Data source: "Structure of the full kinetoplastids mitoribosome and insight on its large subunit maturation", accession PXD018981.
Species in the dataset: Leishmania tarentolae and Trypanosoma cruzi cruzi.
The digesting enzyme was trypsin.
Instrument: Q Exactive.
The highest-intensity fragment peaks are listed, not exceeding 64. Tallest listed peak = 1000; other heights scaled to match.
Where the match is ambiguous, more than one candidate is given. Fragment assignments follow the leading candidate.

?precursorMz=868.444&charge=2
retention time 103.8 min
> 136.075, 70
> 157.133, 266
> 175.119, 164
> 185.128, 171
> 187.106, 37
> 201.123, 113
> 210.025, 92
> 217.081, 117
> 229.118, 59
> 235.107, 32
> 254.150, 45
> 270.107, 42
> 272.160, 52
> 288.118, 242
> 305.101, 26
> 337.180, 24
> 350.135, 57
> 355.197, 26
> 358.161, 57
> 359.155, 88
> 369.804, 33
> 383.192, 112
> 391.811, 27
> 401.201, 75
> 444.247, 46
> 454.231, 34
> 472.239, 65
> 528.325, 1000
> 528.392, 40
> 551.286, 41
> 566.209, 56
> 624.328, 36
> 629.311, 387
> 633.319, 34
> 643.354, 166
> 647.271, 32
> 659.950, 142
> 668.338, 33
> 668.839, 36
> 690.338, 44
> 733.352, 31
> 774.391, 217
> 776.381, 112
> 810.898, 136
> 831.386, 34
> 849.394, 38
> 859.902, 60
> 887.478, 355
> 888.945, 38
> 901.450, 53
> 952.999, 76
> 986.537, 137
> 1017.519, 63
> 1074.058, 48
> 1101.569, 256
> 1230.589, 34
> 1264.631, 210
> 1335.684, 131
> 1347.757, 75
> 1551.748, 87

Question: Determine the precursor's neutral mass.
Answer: Taking the proton mass 1.00728 off the m/z and then multiplying by 2 gives 1734.873 Da.

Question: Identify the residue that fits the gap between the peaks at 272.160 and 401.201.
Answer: Peak-to-peak difference 129.041; matches glutamate (E), residue mass 129.043.

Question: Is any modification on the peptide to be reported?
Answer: No modifications to list.

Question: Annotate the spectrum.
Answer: {"imm. Y": 136.075, "a2": 157.133, "y1": 175.119, "b2": 185.128, "int(IS)": 201.123, "int(SE)": 217.081, "int(AY)": 235.107, "b3-H2O": 254.150, "int(SEA-H2O)": 270.107, "b3": 272.160, "int(SEA)": 288.118, "int(AYD)": 350.135, "b4-H2O": 383.192, "b4": 401.201, "y7++": 444.247, "b5-H2O": 454.231, "b5": 472.239, "y4": 528.325, "y9++": 551.286, "y5": 643.354, "y11++": 668.338, "y11++ iso1": 668.839, "y6": 774.391, "y13++": 776.381, "b8-H2O": 831.386, "b8": 849.394, "y7": 887.478, "y8": 986.537, "y9": 1101.569, "y10": 1264.631, "y11": 1335.684, "y13": 1551.748}

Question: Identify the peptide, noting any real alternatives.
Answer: AISEAYDVLMDPQKR
Conf.: high
Competing matches: none

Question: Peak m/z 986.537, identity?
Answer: m/z 986.537, ion y8, the last 8 residues (VLMDPQKR), charge 1+.

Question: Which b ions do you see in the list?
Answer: b2, b3, b4, b5 and b8.

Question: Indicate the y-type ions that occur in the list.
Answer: y1, y4, y5, y6, y7, y8, y9, y10, y11 and y13.

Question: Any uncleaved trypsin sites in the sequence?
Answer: 1, C-terminal to K14.